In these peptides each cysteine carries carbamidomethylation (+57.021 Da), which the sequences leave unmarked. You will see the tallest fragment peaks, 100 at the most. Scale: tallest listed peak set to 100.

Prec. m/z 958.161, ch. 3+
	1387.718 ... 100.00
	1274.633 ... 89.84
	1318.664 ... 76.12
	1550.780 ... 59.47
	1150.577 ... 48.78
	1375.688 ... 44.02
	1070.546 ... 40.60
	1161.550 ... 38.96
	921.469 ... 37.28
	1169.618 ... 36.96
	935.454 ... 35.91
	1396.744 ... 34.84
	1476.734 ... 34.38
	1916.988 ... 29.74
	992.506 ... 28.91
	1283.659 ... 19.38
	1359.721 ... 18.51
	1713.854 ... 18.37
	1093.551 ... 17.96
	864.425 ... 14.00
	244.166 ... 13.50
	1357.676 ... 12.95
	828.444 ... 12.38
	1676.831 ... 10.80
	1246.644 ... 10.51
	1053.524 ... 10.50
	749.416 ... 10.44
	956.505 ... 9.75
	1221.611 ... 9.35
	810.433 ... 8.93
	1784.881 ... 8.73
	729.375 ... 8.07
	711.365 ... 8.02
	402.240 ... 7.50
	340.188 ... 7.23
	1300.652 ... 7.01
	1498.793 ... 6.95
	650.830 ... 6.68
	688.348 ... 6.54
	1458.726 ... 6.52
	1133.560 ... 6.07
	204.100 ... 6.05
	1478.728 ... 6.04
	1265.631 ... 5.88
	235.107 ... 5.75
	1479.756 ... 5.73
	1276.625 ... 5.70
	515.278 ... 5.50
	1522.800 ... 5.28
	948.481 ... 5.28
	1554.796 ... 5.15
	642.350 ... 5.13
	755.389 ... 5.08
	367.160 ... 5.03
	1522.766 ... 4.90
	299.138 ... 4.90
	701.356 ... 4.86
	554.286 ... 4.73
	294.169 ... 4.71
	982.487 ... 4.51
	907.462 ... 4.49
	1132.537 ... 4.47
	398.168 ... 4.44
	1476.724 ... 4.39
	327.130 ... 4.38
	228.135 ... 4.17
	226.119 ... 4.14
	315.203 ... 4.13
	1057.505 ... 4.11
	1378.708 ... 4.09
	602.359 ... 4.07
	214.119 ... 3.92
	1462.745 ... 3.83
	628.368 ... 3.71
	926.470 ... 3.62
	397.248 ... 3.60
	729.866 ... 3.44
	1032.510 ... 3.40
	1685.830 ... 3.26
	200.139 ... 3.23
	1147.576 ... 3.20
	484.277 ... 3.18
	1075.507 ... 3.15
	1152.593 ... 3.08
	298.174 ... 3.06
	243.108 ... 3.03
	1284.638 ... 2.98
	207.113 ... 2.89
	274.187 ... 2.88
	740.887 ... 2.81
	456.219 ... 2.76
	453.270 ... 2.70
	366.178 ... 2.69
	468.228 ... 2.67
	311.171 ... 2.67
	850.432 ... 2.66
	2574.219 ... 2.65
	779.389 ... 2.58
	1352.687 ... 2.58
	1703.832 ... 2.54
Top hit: VPSISGTSVQNVNITGPAGTAGDFSISAPK 0.99
Modifications: none; Elemental formula: C124H202N34O44; Protein: AHNAK nucleoprotein (ahnak, F1QZ50); Location: 615-644; Precursor neutral mass: 2871.461 Da
Ions assigned: internal-VQ-CO 200.14, internal-FS-CO 207.11, internal-NV 214.12, internal-GPA 226.12, internal-VQ 228.14, internal-FS 235.11, internal-QN 243.11, y2 244.17, y3-NH3 298.17, y3 315.20, b4 397.25, y4 402.24, internal-QNVN 456.22, b5 484.28, y6 602.36, b7 642.35, y14-H2O^2 650.83, y15^2 688.35, b8-H2O 711.37, b8 729.38, y16-H2O^2 729.87, y7 749.42, b9-H2O 810.43, b9 828.44, y9 921.47, b10 956.51, y10 992.51, b11-NH3 1053.52, b11 1070.55, y11 1093.55, y12-NH3 1133.56, y12 1150.58, b12-NH3 1152.59, b12 1169.62, y13 1221.61, b13 1283.66, y14-H2O 1300.65, y14 1318.66, y15-H2O 1357.68, y15 1375.69, b14 1396.74, y16-H2O 1458.73, y16 1476.73, y20 1916.99

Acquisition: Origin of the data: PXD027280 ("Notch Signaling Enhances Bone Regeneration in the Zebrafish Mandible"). The sample derives from Danio rerio. The sample was digested using trypsin. Recorded on Q Exactive HF. Note that fragments of known charge are reported as if singly charged.